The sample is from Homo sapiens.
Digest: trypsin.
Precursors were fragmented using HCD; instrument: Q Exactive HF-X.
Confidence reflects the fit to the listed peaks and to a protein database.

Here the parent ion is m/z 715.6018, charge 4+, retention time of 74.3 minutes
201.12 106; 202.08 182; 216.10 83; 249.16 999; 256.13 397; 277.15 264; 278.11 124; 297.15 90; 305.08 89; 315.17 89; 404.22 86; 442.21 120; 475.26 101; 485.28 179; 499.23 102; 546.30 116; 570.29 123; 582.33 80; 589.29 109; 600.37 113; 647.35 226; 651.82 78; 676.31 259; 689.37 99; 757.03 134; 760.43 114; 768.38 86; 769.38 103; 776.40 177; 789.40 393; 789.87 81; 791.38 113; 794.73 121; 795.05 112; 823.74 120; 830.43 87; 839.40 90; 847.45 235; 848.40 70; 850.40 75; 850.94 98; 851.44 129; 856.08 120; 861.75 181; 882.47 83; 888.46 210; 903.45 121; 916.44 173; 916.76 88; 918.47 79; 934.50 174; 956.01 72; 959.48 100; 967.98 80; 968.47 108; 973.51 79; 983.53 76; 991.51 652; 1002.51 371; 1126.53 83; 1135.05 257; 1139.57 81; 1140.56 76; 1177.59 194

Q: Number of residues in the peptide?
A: It has 23 residues.

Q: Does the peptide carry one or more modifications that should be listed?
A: No modification to report.

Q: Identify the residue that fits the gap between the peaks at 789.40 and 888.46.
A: The gap amounts to 99.06; the matching residue is valine (V) at residue mass 99.07.

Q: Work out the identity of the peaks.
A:
mz,ion
676.31,y5
789.40,y6 +L
888.46,y7 +V
1002.51,y8 +N
1139.57,y9 +H
570.29,y9(2+)
651.82,y10(2+) +Y
789.87,y12(2+) +FE
839.40,y13(2+) +V
903.45,y14(2+) +K
967.98,y15(2+) +E
1135.05,y18(2+) +GNY
757.03,y18(3+)
794.73,y19(3+) +I
823.74,y20(3+) +S
861.75,y21(3+) +N
277.15,b2 +LY
959.48,y15-17(2+)
1126.53,y18-17(2+)
249.16,a2
201.12,internal SI
202.08,internal NS
278.11,internal YN
297.15,internal NSI-18
315.17,internal NSI
968.47,y15(2+) 13C

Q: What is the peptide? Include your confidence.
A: LYNSIGNYEKVFEYHNVLSNWNR
P(correct): 99%

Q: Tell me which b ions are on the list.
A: b2.

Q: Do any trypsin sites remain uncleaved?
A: The enzyme failed to cut after K10, giving a count of 1.

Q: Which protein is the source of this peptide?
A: Amyloid protein-binding protein 2 (APPBP2, Q92624), residues 523 to 545.

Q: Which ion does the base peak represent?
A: m/z 249.16 is due to a2, that is, the first 2 residues (LY), charge 1+, minus CO.